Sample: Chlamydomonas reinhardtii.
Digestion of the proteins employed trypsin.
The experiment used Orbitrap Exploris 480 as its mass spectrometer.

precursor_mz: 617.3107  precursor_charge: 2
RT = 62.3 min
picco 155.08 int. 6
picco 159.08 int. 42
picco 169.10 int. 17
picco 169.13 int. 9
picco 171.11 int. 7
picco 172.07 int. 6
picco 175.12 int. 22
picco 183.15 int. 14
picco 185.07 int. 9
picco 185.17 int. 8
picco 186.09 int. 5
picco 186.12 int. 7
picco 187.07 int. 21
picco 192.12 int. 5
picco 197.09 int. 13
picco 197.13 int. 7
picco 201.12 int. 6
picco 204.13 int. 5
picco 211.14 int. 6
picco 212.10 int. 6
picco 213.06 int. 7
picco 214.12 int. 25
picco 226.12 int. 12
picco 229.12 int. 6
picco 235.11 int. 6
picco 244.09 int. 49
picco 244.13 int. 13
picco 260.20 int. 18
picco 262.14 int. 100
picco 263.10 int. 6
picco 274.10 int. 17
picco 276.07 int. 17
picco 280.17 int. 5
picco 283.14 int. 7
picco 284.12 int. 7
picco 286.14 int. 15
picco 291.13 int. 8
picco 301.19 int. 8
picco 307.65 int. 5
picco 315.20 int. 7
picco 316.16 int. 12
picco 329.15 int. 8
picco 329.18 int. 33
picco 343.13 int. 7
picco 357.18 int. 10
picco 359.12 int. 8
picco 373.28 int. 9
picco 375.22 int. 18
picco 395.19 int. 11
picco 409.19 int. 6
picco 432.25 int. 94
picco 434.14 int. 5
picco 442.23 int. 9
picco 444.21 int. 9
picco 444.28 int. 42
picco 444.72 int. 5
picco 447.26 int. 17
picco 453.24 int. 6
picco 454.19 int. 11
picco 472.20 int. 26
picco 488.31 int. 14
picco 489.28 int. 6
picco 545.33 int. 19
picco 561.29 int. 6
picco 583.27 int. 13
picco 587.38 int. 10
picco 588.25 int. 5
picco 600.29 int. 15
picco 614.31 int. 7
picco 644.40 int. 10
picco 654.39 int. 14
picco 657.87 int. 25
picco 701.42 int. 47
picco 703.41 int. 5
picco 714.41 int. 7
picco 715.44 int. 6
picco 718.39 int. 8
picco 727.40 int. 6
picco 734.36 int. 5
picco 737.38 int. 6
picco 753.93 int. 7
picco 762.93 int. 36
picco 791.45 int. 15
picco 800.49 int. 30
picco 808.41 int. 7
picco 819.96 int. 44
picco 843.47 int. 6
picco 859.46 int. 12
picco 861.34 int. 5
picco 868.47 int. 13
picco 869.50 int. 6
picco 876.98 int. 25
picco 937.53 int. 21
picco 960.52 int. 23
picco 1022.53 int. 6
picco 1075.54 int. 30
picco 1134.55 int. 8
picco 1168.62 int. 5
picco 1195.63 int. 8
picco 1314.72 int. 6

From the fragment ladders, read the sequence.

Precursor m/z = 617.3107, charge = 2+, neutral mass = 1232.607 Da.

y ladder (C-terminus first), start = water + proton (19.018):
y2 260.20: +241.18 = maybe K + L/I; order not shown
y3 373.28: +113.08 = L/I
y4 488.31: +115.03 = D
y5 587.38: +99.07 = V
y6 701.42: +114.04 = N
y7 800.49: +99.07 = V
y8 960.52: +160.03 = C(+57.02)
y9 1075.54: +115.02 = D
Intact peptide (MH+) less the final y ion: 158.07 = maybe A + S, or G + T; order not shown

b series, reading in from the N-terminus, initial value a proton (1.007):
b2 159.08: +158.07 = maybe A + S, or G + T; order not shown
b3 274.10: +115.02 = D
b4 434.14: +160.04 = C(+57.02)
b ion 861.34: +427.20 = residues left unassigned
Spacing between the final b ion and MH+ minus water: 354.26 = residues left unassigned

These steps get as far as <158.07>DC(cam)VNVDL<241.18>, leaving the gaps open. Leu and Ile weigh the same, so both are written L.

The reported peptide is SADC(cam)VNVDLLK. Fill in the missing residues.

SA weighs 158.069, for the gap of 158.07.
LK weighs 241.179, for the gap of 241.18.
Calculated mass 1232.607 Da; observed 1232.607 Da.

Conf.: confident
Annotated peaks: 159.08 is b2 | 260.20 is y2 | 274.10 is b3 | 373.28 is y3 | 434.14 is b4 | 488.31 is y4 | 587.38 is y5 | 701.42 is y6 | 800.49 is y7 | 861.34 is b8 | 960.52 is y8 | 1075.54 is y9